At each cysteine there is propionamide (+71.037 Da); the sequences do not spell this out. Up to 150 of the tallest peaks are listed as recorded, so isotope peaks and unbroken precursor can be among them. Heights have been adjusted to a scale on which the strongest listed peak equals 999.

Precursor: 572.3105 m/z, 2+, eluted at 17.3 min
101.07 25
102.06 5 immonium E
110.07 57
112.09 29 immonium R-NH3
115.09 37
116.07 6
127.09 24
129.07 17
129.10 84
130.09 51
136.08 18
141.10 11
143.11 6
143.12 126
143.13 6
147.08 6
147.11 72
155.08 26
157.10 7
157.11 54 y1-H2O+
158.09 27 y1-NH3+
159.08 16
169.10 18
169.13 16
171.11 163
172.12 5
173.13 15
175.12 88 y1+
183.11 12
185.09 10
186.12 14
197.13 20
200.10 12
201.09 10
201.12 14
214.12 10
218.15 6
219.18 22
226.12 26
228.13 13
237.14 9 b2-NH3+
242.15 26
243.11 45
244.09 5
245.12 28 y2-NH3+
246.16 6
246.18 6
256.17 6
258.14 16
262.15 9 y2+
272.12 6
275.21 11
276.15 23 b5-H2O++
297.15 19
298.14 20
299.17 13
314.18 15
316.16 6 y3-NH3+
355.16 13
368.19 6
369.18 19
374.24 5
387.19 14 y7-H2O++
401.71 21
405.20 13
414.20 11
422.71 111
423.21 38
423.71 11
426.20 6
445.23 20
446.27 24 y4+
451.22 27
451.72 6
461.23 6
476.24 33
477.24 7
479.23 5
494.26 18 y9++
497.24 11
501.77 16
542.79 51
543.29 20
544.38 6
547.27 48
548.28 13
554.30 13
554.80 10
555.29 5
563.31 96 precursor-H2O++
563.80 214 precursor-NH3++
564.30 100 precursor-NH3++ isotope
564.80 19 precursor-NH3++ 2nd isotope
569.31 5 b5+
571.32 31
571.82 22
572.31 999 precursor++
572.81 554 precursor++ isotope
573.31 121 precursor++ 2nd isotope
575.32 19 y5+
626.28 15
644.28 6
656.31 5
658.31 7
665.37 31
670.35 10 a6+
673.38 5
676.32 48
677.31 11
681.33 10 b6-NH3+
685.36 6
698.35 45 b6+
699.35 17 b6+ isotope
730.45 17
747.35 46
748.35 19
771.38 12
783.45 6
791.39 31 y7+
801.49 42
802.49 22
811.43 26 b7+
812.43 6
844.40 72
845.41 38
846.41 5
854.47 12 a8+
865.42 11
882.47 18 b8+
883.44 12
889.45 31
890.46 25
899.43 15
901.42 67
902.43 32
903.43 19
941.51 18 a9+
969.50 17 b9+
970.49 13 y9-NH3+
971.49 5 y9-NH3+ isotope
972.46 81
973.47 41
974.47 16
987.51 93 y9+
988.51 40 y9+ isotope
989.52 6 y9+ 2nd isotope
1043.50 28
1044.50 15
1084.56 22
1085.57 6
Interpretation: RPVSEEIASR [0.99]
Modified residues: none
Elemental formula: C47H82N16O17
Theoretical neutral mass: 1142.6044 Da
Error: +1.8 ppm
Intensity explained: 52%
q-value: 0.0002
Measured neutral mass: 1142.606 Da
Stretches of unproven order: P2-V3, S4-E5
Likely interfering peptide: AALSHYQQVK (2+, m/z 572.81): y1+ at 147.11 | y2+ at 246.18 | b3+ at 256.17 | y3+ at 374.24 | y5+ at 665.37 | b7+ at 771.38 | y7+ at 889.45

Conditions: The proteins had been digested by trypsin. Measured on Q Exactive.